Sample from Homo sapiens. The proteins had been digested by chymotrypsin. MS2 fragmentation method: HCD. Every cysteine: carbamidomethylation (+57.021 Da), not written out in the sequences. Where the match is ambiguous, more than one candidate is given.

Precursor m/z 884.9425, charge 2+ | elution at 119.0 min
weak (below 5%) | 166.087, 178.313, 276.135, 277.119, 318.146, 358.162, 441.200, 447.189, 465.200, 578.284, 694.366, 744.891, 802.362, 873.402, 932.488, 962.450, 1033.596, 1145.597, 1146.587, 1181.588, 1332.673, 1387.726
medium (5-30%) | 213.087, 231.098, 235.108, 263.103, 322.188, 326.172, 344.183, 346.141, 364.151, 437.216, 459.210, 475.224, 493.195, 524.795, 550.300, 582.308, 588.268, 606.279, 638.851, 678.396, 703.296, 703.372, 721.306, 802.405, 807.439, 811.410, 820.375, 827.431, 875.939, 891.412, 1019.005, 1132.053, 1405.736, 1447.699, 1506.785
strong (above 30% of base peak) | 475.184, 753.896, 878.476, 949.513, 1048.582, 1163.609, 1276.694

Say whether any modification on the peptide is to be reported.
No, none.

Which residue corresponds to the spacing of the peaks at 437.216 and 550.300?
The distance between the peaks is 113.084, which fits the residue mass of leucine or isoleucine (L/I), 113.084.

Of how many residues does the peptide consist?
15 residues.

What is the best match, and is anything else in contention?
1) DFTELDVAAEKIDRF (0.99)

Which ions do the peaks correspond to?
166.087 y1 | 322.188 y2 | 437.216 y3 | 550.300 y4 | 678.396 y5 | 807.439 y6 | 878.476 y7 | 949.513 y8 | 1048.582 y9 | 524.795 y9^2 | 1163.609 y10 | 582.308 y10^2 | 1276.694 y11 | 638.851 y11^2 | 1405.736 y12 | 703.372 y12^2 | 1506.785 y13 | 753.896 y13^2 | 827.431 y14^2 | 263.103 b2 | 364.151 b3 | 493.195 b4 | 606.279 b5 | 721.306 b6 | 820.375 b7 | 891.412 b8 | 962.450 b9 | 1332.673 b12 | 1447.699 b13 | 802.405 b14^2 | 932.488 y8-NH3 | 1145.597 y10-H2O | 1146.587 y10-NH3 | 1387.726 y12-H2O | 694.366 y12-H2O^2 | 744.891 y13-H2O^2 | 346.141 b3-H2O | 475.184 b4-H2O | 588.268 b5-H2O | 703.296 b6-H2O | 802.362 b7-H2O | 873.402 b8-H2O | 235.108 a2 | 465.200 a4 | 578.284 a5 | 875.939 precursor-H2O^2 | 213.087 internal TE-H2O | 231.098 internal TE | 326.172 internal TEL-H2O | 344.183 internal TEL | 358.162 internal ELD | 459.210 internal TELD

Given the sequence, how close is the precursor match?
That is an error of +1.4 ppm, since the calculated m/z is 884.9412.

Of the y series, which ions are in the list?
y1, y2, y3, y4, y5, y6, y7, y8, y9, y10, y11, y12, y13 and y14.

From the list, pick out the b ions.
b2, b3, b4, b5, b6, b7, b8, b9, b12, b13 and b14.

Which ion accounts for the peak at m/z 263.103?
m/z 263.103 = b2; the first 2 residues (DF), charge 1+.